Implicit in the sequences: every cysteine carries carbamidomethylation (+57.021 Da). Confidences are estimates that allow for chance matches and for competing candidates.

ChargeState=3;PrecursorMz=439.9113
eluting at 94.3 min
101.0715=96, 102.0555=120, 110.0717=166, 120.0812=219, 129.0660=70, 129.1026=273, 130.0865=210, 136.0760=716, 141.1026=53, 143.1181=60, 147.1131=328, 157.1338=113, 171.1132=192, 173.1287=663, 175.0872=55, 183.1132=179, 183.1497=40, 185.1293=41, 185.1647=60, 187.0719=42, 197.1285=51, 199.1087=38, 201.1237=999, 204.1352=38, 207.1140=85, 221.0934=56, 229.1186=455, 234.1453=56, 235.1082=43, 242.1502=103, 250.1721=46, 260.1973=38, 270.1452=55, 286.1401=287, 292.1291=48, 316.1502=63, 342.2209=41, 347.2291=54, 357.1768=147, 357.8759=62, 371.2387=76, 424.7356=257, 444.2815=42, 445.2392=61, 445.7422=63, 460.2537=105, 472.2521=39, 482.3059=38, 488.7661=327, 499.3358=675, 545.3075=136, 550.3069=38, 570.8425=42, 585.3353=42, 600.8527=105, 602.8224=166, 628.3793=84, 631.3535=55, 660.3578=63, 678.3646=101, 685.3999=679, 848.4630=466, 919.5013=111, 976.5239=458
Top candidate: IDIGAYGEPRVK (very strong)
Modifications: none
Molecular formula: C59H96N16O18
Calculated mass: 1316.7089 Da
Taxon: Homo sapiens
Residues whose order the peaks leave open: P9-V11
Fragment ions:
mz,ion
101.07,int(GA-CO)
102.06,imm. E
129.07,int(GA)
129.10,y1-H2O
130.09,y1-NH3
136.08,imm. Y
143.12,int(IG-CO)
147.11,y1
171.11,int(IG)
187.07,int(GE)
201.12,a2
207.11,int(AY-CO)
221.09,int(YG)
229.12,b2
235.11,int(AY)
242.15,int(IGA)
250.17,y4^2+
286.14,int(DIG)
292.13,int(GAY)
357.18,int(DIGA)
424.74,y7^2+
460.25,y8^2+
482.31,y4-NH3
488.77,y9^2+
499.34,y4
545.31,y10^2+
602.82,y11^2+
628.38,y5
685.40,y6
848.46,y7
919.50,y8
976.52,y9

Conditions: The analysed material came from Homo sapiens. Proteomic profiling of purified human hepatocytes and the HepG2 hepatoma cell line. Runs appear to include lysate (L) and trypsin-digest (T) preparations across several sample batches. Conditions of this sample: method: Q Exactive, LC-MS/MS. Which fragmentation method? HCD.